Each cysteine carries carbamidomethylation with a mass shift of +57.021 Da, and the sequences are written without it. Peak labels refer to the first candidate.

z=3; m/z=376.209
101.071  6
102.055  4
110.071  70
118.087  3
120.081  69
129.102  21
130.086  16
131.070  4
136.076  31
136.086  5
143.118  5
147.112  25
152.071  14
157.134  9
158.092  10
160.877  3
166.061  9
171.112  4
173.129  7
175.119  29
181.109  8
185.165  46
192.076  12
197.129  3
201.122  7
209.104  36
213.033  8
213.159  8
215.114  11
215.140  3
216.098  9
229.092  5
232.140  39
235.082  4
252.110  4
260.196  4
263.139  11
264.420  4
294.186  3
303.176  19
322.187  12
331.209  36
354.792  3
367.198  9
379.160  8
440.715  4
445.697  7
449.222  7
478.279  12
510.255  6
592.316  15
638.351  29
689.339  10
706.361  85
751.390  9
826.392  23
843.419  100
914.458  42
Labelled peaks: y1 +R = 175.119; y2 +G = 232.140; y3 +V = 331.209; y4 +F = 478.279; y5 +N = 592.316; y6 +N = 706.361; y7 +H = 843.419; y8 +A = 914.458; b2 +VL = 213.159; y1-NH3 = 158.092; y2-NH3 = 215.114; y6-NH3 = 689.339; y7-NH3 = 826.392; y8-NH3^2 = 449.222; a2 = 185.165; internal AH-CO = 181.109; internal AH = 209.104; internal NN = 229.092; internal HN = 252.110; internal LAH = 322.187; imm. H = 110.071; imm. F = 120.081
Matches:
#1 VLAHNNFVGR (0.99)
Modifications: none | Chemical formula: C50H79N17O13 | Calculated mass: 1125.6043 Da | Explained intensity: 67% | Cleavages seen: 8 of 9 | From protein: Insulin-like growth factor 2 mRNA-binding protein 1 (igf2bp1, Q08CK7) | Location: 284-293 | Species: Danio rerio | Residues the ladder does not order: V1-L2

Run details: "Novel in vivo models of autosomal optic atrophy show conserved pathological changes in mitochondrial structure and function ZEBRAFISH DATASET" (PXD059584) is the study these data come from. Sample organism: Danio rerio. The proteins were cleaved with trypsin. Instrument for these spectra: Q Exactive. The software merged each recognised isotope cluster into one peak at charge 1.